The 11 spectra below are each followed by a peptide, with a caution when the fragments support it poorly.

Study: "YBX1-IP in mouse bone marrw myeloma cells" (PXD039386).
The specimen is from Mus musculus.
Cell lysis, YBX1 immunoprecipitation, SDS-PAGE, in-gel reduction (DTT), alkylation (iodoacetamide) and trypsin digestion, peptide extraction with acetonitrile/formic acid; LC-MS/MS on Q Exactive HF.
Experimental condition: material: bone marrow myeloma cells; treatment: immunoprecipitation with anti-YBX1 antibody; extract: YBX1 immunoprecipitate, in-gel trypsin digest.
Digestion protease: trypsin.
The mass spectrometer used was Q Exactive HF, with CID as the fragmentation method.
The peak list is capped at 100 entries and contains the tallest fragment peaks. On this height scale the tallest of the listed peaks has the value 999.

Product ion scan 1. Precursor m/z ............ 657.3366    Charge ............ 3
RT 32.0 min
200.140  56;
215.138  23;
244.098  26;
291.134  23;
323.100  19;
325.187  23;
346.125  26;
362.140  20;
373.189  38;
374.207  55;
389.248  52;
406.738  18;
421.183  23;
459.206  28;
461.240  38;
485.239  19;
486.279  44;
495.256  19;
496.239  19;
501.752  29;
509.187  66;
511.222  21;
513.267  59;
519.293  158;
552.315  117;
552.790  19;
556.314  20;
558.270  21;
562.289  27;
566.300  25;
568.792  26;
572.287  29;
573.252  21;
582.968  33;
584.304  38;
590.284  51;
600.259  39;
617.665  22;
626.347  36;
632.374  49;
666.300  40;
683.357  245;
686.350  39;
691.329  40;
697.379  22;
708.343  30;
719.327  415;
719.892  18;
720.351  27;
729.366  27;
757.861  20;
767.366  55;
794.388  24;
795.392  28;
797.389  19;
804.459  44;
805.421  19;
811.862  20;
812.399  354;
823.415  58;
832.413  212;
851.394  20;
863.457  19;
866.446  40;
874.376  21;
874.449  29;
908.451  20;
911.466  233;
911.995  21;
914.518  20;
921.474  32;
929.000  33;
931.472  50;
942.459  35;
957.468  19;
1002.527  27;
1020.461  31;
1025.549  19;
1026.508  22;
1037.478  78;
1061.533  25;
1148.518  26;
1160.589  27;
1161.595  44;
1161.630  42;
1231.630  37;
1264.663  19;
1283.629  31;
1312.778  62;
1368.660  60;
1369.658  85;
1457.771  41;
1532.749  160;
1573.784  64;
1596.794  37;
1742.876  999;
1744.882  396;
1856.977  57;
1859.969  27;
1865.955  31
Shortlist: {"NLPIYSEEIVEMYK(cam)GK": 0.65, "NLPIYSEEIVEMYKGK(cam)": 0.05}
The site of the modification is ambiguous.
What each peak is (first sequence): 389.248 [y3 +K(cam)GK]; 552.315 [y4 +Y]; 683.357 [y5 +M]; 812.399 [y6 +E]; 911.466 [y7 +V]; 1369.658 [y11]; 1532.749 [y12 +Y]; 823.415 [y13^2+ +I]; 1742.876 [y14 +P]; 325.187 [b3 +NLP]; 794.388 [y6-H2O]; 568.792 [y9-NH3^2+]; 757.861 [y12-H2O^2+]; 584.304 [b5-NH3]; 200.140 [a2]; 346.125 [int(SEE)]; 374.207 [int(PIY)]; 459.206 [int(SEEI)]; 461.240 [int(PIYS)]; 509.187 [int(YSEE)]; 590.284 [int(PIYSE)]; 719.327 [int(PIYSEE)]

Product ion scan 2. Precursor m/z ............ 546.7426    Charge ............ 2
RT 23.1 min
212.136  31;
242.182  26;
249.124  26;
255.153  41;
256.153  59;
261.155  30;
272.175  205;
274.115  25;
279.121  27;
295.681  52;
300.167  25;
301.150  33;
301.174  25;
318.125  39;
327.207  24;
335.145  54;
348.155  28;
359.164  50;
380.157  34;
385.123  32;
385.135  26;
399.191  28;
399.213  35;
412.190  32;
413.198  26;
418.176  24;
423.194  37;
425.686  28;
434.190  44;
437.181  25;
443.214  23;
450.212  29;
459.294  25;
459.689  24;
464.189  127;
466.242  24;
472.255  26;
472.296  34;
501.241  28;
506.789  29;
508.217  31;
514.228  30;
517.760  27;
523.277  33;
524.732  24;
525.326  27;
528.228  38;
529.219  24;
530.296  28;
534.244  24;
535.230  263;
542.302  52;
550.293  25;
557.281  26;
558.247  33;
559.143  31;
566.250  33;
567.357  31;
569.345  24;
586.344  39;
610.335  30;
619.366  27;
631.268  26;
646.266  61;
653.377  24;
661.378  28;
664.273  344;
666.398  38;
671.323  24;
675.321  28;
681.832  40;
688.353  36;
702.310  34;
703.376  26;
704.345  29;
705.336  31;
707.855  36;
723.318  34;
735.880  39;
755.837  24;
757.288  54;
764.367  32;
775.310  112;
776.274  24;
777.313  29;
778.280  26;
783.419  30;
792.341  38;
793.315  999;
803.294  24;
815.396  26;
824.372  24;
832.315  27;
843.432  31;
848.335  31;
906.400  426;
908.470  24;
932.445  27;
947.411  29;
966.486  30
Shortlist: {"WLEEAEC(cam)R": 0.99}
PTMs: carbamidomethylation on C7
Error: +0.0 ppm
Bonds covered: 6 of 7
Peptide ends: one end was not made by the enzyme
What each peak is: 335.145 [y2 +C(cam)R]; 464.189 [y3 +E]; 535.230 [y4 +A]; 664.273 [y5 +E]; 793.315 [y6 +E]; 906.400 [y7 +L]; 300.167 [b2 +WL]; 558.247 [b4 +EE]; 318.125 [y2-NH3]; 646.266 [y5-H2O]; 775.310 [y6-H2O]; 776.274 [y6-NH3]; 272.175 [a2]; 443.214 [int(LEEA)]

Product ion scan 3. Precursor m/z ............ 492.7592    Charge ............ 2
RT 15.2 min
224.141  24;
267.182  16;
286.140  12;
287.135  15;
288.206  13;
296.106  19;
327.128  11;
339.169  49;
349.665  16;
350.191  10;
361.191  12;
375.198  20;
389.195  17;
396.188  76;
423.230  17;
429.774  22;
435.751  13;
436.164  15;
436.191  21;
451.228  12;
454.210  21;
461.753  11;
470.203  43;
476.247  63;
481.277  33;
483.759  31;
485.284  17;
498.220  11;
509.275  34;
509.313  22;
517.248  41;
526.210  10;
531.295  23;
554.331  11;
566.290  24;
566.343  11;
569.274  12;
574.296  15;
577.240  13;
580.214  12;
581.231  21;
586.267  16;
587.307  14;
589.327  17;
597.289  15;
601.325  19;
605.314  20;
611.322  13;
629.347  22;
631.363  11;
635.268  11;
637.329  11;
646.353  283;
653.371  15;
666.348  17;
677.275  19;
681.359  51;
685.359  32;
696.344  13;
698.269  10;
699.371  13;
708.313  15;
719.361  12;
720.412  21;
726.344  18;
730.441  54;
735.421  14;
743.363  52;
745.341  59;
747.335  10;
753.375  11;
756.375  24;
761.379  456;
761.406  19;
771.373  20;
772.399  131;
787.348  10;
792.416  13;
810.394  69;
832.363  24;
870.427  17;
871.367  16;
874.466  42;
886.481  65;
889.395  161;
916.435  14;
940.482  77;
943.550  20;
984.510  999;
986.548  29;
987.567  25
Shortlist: unassigned

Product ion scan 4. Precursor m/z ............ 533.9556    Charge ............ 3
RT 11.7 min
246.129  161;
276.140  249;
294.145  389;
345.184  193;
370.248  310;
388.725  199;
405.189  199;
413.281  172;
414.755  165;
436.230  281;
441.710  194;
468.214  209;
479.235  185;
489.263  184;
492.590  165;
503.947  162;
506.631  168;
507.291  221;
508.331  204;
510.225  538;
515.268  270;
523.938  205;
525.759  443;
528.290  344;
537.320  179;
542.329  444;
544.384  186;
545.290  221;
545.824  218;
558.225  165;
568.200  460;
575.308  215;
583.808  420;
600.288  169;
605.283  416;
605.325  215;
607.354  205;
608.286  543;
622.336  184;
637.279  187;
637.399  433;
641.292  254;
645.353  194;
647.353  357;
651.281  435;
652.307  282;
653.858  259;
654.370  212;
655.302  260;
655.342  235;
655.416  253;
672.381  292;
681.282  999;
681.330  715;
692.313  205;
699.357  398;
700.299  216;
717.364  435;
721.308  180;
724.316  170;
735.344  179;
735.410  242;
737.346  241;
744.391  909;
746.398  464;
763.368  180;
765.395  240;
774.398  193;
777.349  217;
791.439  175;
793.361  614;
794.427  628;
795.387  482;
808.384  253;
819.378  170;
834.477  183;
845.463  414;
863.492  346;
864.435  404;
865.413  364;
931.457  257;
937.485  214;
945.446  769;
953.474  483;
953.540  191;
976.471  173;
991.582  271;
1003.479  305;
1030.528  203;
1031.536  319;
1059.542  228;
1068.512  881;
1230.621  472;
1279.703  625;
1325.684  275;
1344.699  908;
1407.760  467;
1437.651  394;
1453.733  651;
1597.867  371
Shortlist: {"KQIATLHAQVTDM(ox)K": 0.99}
PTMs: oxidation on M13
Error: -0.0 ppm
Bonds covered: 9 of 13
Peptide ends: one end was not made by the enzyme
What each peak is: 294.145 [y2 +M(ox)K]; 510.225 [y4 +TD]; 737.346 [y6 +QV]; 808.384 [y7 +A]; 945.446 [y8 +H]; 1230.621 [y11 +ATL]; 370.248 [b3 +KQI]; 542.329 [b5 +AT]; 655.416 [b6 +L]; 991.582 [b9 +HAQ]; 545.824 [b10^2+ +V]; 653.858 [b12^2+ +TD]; 1453.733 [b13 +M(ox)]; 276.140 [y2-H2O]; 545.290 [y5-CH4SO]; 744.391 [y7-CH4SO]; 1279.703 [y12-CH4SO]; 1325.684 [y12-H2O]; 1407.760 [y13-CH4SO]; 637.399 [b6-H2O]; 645.353 [b12-NH3^2+]; 528.290 [prec-NH3^3+]

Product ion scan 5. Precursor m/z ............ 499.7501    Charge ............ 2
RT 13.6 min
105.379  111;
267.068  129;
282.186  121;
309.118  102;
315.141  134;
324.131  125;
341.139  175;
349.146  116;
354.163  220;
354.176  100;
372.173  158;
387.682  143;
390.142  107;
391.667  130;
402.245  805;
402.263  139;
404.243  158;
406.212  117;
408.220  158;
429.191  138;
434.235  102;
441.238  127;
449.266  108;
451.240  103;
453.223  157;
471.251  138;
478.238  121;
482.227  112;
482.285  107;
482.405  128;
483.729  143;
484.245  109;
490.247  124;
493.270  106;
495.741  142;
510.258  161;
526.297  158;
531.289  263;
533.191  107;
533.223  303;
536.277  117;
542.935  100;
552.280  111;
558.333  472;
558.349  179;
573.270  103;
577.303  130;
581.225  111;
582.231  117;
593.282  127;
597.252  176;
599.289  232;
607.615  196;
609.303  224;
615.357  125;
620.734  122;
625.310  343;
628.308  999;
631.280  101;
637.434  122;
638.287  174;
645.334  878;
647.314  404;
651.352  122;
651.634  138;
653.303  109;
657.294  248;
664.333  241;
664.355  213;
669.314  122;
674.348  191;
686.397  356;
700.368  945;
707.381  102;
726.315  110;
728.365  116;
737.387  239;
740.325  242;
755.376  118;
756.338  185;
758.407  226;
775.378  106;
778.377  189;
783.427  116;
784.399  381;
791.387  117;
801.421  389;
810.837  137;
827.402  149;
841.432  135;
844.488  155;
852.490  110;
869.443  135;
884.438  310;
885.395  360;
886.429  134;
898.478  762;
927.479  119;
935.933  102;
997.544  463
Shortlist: {"EE(-h2o)INELNR": 0.60, "E(-h2o)EINELNR": 0.30}
The site of the modification is ambiguous.
What each peak is (first sequence): 402.245 [y3 +LNR]; 531.289 [y4 +E]; 645.334 [y5 +N]; 758.407 [y6 +I]; 869.443 [y7 +E(-h2o)]; 354.163 [b3 +EE(-h2o)I]; 597.252 [b5 +NE]; 628.308 [y5-NH3]

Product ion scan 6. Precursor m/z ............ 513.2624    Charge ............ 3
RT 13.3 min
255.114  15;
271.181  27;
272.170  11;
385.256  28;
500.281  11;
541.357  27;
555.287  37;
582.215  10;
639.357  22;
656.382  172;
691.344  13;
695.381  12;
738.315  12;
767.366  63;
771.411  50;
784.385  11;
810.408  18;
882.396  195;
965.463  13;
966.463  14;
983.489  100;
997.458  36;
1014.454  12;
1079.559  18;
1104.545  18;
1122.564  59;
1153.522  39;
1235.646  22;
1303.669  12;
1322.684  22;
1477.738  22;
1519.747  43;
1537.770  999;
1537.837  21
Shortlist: {"(pyro)-ESSLRPDDDRIPR": 0.70}
What each peak is: 272.170 [y2 +PR]; 385.256 [y3 +I]; 541.357 [y4 +R]; 271.181 [y4^2+]; 656.382 [y5 +D]; 771.411 [y6 +D]; 983.489 [y8 +PD]; 555.287 [b5]; 767.366 [b7 +PD]; 882.396 [b8 +D]; 1153.522 [b10 +DR]; 639.357 [y5-NH3]; 966.463 [y8-NH3]; 1122.564 [y9-NH3]; 1235.646 [y10-NH3]; 1322.684 [y11-NH3]; 1537.770 [prec]

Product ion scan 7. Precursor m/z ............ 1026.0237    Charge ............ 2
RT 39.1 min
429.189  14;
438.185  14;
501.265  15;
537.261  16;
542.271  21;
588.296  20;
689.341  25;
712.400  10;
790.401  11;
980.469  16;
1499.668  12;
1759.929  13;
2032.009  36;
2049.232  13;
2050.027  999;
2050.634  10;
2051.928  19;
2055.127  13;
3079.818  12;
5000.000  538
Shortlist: {"(cam)-SFHIFYQLIEGASPEQK": 0.20, "SFH(cam)IFYQLIEGASPEQK": 0.15}
The site of the modification is ambiguous.
What each peak is (first sequence): 501.265 [y4]; 588.296 [y5 +S]; 1759.929 [y15]; 429.189 [b3 +(cam)-SFH]; 542.271 [b4 +I]; 689.341 [b5 +F]; 980.469 [b7 +YQ]

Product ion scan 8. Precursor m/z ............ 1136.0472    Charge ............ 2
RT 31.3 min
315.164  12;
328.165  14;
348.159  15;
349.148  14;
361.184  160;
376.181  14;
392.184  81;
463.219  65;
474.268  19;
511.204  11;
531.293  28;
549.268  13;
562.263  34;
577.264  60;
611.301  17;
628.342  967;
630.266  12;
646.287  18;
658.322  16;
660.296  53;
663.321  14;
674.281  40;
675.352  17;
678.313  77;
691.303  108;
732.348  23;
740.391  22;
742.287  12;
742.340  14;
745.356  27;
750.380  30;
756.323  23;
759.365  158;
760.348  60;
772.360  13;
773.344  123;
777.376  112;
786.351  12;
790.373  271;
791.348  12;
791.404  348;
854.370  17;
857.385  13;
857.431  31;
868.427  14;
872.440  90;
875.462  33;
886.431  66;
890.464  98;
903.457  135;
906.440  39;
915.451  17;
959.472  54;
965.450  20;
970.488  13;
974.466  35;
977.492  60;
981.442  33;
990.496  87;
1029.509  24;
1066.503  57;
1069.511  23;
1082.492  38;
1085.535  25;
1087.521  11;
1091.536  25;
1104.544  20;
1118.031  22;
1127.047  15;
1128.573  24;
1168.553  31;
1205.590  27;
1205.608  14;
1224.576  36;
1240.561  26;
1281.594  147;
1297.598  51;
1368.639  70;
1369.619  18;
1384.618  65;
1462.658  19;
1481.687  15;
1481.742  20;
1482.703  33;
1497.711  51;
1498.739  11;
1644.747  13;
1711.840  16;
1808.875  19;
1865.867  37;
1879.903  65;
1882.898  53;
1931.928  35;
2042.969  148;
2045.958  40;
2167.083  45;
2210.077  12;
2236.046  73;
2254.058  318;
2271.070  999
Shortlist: {"DLYANTVLSGGT(-h2o)TM(ox)YPDIADR": 0.30, "DLYANTVLSGGTT(-h2o)M(ox)YPDIADR": 0.30, "DLYANTVLSGGTTM(ox)YPD(-h2o)IADR": 0.20}
The site of the modification is ambiguous.
What each peak is (first sequence): 361.184 [y3 +ADR]; 474.268 [y4 +I]; 691.303 [y13^2+]; 1808.875 [y17]; 1879.903 [y18 +A]; 2042.969 [y19 +Y]; 392.184 [b3 +DLY]; 463.219 [b4 +A]; 577.264 [b5 +N]; 678.313 [b6 +T]; 777.376 [b7 +V]; 890.464 [b8 +L]; 977.492 [b9 +S]; 1091.536 [b11 +GG]; 1069.511 [y20-H2O^2+]; 660.296 [b6-H2O]; 759.365 [b7-H2O]; 760.348 [b7-NH3]; 872.440 [b8-H2O]; 959.472 [b9-H2O]; 549.268 [a5]; 1127.047 [prec-H2O^2+]; 2271.070 [prec]

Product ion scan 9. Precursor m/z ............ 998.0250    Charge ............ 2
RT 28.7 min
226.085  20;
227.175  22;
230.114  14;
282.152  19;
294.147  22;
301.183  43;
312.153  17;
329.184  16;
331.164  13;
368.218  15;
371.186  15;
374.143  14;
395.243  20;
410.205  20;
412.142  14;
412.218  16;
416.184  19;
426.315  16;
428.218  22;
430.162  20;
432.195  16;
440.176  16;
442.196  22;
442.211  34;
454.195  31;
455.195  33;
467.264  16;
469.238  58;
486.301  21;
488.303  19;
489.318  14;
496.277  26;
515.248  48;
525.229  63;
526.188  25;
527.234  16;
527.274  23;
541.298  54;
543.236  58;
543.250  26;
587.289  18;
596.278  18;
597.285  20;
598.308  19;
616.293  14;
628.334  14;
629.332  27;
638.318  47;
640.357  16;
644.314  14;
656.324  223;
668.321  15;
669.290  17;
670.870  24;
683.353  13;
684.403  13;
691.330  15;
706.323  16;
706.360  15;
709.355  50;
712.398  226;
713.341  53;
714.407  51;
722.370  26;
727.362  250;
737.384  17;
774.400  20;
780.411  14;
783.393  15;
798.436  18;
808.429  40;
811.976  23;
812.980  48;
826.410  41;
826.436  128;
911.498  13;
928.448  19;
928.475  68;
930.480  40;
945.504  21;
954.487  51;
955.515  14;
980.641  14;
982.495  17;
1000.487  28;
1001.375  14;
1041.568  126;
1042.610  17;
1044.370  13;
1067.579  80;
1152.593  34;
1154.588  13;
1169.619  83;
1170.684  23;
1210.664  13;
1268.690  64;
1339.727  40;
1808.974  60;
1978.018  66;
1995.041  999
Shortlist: {"DAGEGLLAVQITDPEGK(cam)PK": 0.30, "DAGEGLLAVQITDPEGKPK(cam)": 0.30}
The site of the modification is ambiguous.
What each peak is (first sequence): 486.301 [y4]; 712.398 [y6 +PE]; 928.475 [y8 +TD]; 1041.568 [y9 +I]; 1169.619 [y10 +Q]; 1268.690 [y11 +V]; 1339.727 [y12 +A]; 1808.974 [y17]; 430.162 [b5]; 543.236 [b6 +L]; 656.324 [b7 +L]; 727.362 [b8 +A]; 826.436 [b9 +V]; 954.487 [b10 +Q]; 1067.579 [b11 +I]; 598.308 [y5-NH3]; 1152.593 [y10-NH3]; 226.085 [b3-H2O]; 412.142 [b5-H2O]; 525.229 [b6-H2O]; 638.318 [b7-H2O]; 709.355 [b8-H2O]; 808.429 [b9-H2O]; 515.248 [a6]; 628.334 [a7]; 798.436 [a9]; 1995.041 [prec]; 469.238 [int(PEGK(cam))]

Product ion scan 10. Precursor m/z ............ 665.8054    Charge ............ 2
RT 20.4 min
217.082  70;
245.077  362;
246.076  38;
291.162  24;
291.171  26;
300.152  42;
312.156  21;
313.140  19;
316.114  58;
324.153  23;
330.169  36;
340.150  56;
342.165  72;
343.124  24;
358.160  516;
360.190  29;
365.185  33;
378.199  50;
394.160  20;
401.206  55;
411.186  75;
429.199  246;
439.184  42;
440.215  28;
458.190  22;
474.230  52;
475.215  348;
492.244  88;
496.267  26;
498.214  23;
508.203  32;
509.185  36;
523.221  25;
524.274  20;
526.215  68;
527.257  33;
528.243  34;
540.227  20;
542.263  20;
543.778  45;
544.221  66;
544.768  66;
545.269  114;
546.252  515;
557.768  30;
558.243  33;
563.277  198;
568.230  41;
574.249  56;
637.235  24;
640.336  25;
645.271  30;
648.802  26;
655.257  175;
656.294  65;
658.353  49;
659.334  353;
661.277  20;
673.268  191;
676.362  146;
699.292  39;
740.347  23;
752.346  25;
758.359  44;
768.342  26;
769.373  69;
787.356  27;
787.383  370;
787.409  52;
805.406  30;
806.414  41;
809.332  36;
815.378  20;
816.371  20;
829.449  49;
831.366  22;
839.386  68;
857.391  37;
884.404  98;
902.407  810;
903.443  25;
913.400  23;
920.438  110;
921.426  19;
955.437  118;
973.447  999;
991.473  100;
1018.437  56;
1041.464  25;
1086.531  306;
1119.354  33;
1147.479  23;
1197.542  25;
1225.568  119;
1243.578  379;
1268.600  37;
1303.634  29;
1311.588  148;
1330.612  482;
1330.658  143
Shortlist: {"DELAD(-h2o)EIANSSGK": 0.45, "DELADE(-h2o)IANSSGK": 0.45}
The site of the modification is ambiguous.
What each peak is (first sequence): 291.162 [y3 +SGK]; 378.199 [y4 +S]; 492.244 [y5 +N]; 563.277 [y6 +A]; 676.362 [y7 +I]; 805.406 [y8 +E]; 902.407 [y9 +D(-h2o)]; 973.447 [y10 +A]; 1086.531 [y11 +L]; 543.778 [y11^2+]; 245.077 [b2 +DE]; 358.160 [b3 +L]; 429.199 [b4 +A]; 526.215 [b5 +D(-h2o)]; 655.257 [b6 +E]; 768.342 [b7 +I]; 839.386 [b8 +A]; 360.190 [y4-H2O]; 474.230 [y5-H2O]; 475.215 [y5-NH3]; 545.269 [y6-H2O]; 546.252 [y6-NH3]; 658.353 [y7-H2O]; 659.334 [y7-NH3]; 787.383 [y8-H2O]; 884.404 [y9-H2O]; 955.437 [y10-H2O]; 340.150 [b3-H2O]; 411.186 [b4-H2O]; 508.203 [b5-H2O]; 217.082 [a2]; 330.169 [a3]; 401.206 [a4]; 740.347 [a7]; 1330.612 [prec]

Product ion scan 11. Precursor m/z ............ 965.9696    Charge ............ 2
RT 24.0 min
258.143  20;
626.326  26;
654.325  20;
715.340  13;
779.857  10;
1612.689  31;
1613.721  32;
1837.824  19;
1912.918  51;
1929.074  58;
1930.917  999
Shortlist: {"YPIEHGIITNWDDTEK": 0.25}
What each peak is: 258.143 [y2-H2O]; 654.325 [b11-NH3^2+]; 1930.917 [prec]